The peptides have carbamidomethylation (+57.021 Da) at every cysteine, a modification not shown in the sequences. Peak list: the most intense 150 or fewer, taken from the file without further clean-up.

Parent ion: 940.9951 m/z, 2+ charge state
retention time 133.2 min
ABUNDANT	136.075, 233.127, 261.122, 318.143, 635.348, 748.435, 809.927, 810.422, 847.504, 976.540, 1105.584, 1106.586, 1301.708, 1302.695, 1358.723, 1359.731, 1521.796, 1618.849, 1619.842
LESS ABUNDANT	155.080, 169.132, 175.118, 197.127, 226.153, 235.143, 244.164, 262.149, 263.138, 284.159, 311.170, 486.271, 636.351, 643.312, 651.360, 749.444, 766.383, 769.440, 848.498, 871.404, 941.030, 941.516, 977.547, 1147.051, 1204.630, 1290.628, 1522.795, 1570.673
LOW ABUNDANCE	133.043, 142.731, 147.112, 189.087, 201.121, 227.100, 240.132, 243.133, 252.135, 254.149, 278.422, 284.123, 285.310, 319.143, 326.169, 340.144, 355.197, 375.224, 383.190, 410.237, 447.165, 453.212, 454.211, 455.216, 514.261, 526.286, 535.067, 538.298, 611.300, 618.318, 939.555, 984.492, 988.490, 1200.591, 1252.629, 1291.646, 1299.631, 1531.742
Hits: {"YVPYGPVEEVLPYLSR": 0.99}
Chemical formula: C90H133N19O25 | Calculated monoisotopic mass: 1879.9720 Da | Share of listed intensity explained: 79% | Backbone bonds with an ion: 12 of 15 | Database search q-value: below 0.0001 | Precursor neutral mass: 1879.976 Da | Order taken from the database: Y1-V2, P6-V7, Y13-L14
Peak labels:
- 136.075: imm Y
- 155.080: internal-GP
- 169.132: internal-VP-CO
- 175.118: y1
- 197.127: internal-VP
- 201.121: internal-LS
- 233.127: internal-PY-CO
- 235.143: a2
- 254.149: internal-GPV
- 261.122: internal-PY
- 262.149: y2
- 263.138: b2
- 318.143: internal-PYG
- 326.169: internal-PVE
- 383.190: internal-GPVE
- 455.216: internal-PVEE
- 514.261: internal-PYGPV
- 538.298: y4
- 618.318: y5-NH3
- 635.348: y5
- 636.351: y5 iso1
- 643.312: internal-PYGPVE
- 651.360: y11++
- 748.435: y6
- 749.444: y6 iso1
- 809.927: y14++
- 810.422: y14++ iso1
- 847.504: y7
- 976.540: y8
- 977.547: y8 iso1
- 1105.584: y9
- 1106.586: y9 iso1
- 1301.708: y11
- 1358.723: y12
- 1359.731: y12 iso1
- 1521.796: y13
- 1522.795: y13 iso1
- 1618.849: y14
- 1619.842: y14 iso1

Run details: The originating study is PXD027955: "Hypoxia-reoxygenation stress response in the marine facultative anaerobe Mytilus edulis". The specimen is from Mytilus edulis. Digestion was done with trypsin. Instrument: Q Exactive.